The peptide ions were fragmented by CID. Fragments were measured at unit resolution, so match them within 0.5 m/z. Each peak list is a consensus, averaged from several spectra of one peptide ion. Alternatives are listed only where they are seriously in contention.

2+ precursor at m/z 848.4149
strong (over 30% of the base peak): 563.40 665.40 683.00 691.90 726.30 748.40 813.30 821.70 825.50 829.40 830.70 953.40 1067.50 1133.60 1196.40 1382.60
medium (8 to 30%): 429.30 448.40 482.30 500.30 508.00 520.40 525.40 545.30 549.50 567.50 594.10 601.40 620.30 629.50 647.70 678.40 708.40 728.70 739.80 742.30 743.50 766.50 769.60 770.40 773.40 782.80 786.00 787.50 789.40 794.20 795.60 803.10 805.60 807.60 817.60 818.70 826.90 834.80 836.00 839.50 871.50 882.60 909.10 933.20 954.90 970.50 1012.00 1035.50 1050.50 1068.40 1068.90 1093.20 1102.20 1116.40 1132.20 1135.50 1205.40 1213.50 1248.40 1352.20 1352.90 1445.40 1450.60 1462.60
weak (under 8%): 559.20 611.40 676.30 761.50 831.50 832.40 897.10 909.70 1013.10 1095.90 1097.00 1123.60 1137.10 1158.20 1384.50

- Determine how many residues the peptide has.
  14 amino acid residues.

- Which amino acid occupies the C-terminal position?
  That is lysine (K).

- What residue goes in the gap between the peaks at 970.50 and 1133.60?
  The step is 163.10; tyrosine (Y) has residue mass 163.06 and matches it.

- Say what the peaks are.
  * 448.40 = y4
* 563.40 = y5
* 726.30 = y6
* 825.50 = y7
* 953.40 = y8
* 1067.50 = y9
* 1196.40 = y10
* 1382.60 = y11
* 691.90 = y11^2
* 748.40 = y12^2
* 813.30 = y13^2
* 500.30 = b4
* 743.50 = b6
* 871.50 = b7
* 970.50 = b8
* 1133.60 = b9
* 1248.40 = b10
* 1462.60 = b12
* 545.30 = y5-18
* 708.40 = y6-18
* 1050.50 = y9-17
* 482.30 = b4-18
* 611.40 = b5-18
* 1116.40 = b9-17
* 839.50 = precursor-18^2
* 1068.40 = y9+i

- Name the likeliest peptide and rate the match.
  AEIWENQVYDTLSK
Reliability: near certain
Next best: none close

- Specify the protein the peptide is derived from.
  Lid2 complex component lid2 (lid2, Q9HDV4), residues 924 to 937.

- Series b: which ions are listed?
  b4, b6, b7, b8, b9, b10 and b12.

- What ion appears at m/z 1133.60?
  The annotation at m/z 1133.60 is b9, which stands for the first 9 residues (AEIWENQVY), charge 1+.